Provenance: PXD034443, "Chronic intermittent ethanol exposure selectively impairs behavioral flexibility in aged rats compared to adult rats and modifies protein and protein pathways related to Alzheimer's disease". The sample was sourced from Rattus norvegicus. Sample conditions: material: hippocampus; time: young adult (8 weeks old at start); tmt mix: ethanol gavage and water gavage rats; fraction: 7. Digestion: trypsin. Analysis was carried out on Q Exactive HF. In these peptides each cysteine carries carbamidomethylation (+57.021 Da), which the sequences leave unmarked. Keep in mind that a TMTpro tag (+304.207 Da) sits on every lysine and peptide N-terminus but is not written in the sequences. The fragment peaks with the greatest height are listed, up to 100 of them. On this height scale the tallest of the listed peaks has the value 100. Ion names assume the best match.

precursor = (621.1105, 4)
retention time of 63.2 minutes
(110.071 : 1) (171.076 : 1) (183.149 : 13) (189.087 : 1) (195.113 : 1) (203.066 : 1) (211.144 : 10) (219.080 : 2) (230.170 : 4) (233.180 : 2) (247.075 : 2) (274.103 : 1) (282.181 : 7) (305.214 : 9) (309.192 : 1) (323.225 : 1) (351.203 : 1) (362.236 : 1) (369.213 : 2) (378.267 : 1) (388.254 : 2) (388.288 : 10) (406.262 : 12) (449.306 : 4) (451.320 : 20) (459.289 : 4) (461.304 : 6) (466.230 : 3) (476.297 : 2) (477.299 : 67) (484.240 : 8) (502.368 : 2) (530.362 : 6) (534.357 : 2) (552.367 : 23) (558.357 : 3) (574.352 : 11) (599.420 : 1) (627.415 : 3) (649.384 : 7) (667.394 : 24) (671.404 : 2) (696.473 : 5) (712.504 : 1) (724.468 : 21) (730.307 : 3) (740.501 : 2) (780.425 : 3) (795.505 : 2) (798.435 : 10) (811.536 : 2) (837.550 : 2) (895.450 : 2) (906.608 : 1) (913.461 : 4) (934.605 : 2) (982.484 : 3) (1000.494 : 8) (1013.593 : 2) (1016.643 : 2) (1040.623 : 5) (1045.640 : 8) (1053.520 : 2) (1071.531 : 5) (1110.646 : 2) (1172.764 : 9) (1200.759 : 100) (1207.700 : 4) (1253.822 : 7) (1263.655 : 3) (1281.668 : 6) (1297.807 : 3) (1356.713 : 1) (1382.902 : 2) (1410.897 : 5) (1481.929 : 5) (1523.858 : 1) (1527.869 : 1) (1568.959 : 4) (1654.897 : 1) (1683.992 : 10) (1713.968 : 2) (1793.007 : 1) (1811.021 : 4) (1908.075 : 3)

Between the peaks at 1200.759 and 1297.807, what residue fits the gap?
The distance between the peaks is 97.048, which fits the residue mass of proline (P), 97.053.

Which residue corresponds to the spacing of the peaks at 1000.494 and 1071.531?
It works out to 71.037, which fits alanine (A) (residue mass 71.037).

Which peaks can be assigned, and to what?
b6+	1200.759
b2+	477.299
y3+	667.394
y2+	552.367
int PPPK	724.468
y1+	451.320
int PL-CO	183.149
b1+	406.262
b3+	574.352
int PL	211.144
b11+	1683.992
y4+	798.435
a6+	1172.764
cleaved tag	305.214
int PLASD	484.240
y6+	1000.494
y3-H2O+	649.384
int PLA	282.181
y9+	1281.668
int PK	530.362
b8+	1410.897
y7+	1071.531
b9+	1481.929
b2-H2O+	459.289
y5+	913.461
y11+	1811.021
a2+	449.306
b10+	1568.959
y4-H2O+	780.425
y12+	1908.075
y6-H2O+	982.484
int PPK	627.415
y9-H2O+	1263.655
b7+	1297.807
int DM-CO	219.080
y7-H2O+	1053.520
b4+	671.404
y2-H2O+	534.357
int PKPLA	811.536
int PLAS	369.213
a8+	1382.902
y5-H2O+	895.450
int PK-CO	502.368
int DM	247.075
int PPKPL	837.550
int PKPL	740.501
y10+	1713.968
int PPPKPL	934.605
y11-H2O+	1793.007
int ASD	274.103
a1+	378.267
int PP	195.113
int SD	203.066

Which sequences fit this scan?
TAPPPKPLASDMDTK
Assignment confidence: 99%

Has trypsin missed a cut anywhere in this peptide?
The peptide contains none.

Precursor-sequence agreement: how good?
Since the calculated m/z is 621.1105, the error works out to -0.1 ppm.

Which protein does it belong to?
RIMS binding protein 2 (Rimbp2, D4A2L1), residues 616 to 630.

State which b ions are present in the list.
b1, b2, b3, b4, b6, b7, b8, b9, b10 and b11.